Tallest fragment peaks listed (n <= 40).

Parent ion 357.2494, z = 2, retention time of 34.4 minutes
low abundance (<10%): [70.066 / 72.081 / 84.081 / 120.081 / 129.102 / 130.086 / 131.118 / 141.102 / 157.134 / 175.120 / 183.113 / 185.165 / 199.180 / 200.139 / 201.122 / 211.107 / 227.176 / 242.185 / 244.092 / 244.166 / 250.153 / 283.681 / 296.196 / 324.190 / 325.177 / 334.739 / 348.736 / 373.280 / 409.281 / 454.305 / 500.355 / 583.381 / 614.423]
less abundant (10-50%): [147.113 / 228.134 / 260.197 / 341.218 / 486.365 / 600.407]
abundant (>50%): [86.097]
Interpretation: LVGLALK
Confidence in the match: about even, 55%
Alternative assignments: VGILALK [less likely, 5%]; something else [about even, 40%]
Precursor neutral mass: 712.484 Da
What each peak is for the first candidate:
147.113 y1 +K
260.197 y2 +L
600.407 y6
454.305 b5
129.102 y1-18
130.086 y1-17
583.381 y6-17
185.165 a2
242.185 a3
348.736 prec-17^2+
341.218 int VGLA
72.081 imm V
84.081 imm K-17
86.097 imm L/I

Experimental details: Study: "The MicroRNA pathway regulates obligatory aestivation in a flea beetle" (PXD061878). The sample analysed here came from Psylliodes chrysocephalus. The sample: material: whole body, adult females (pool of 4). The digest was prepared with trypsin. Note that the data were acquired on Q Exactive with HCD fragmentation.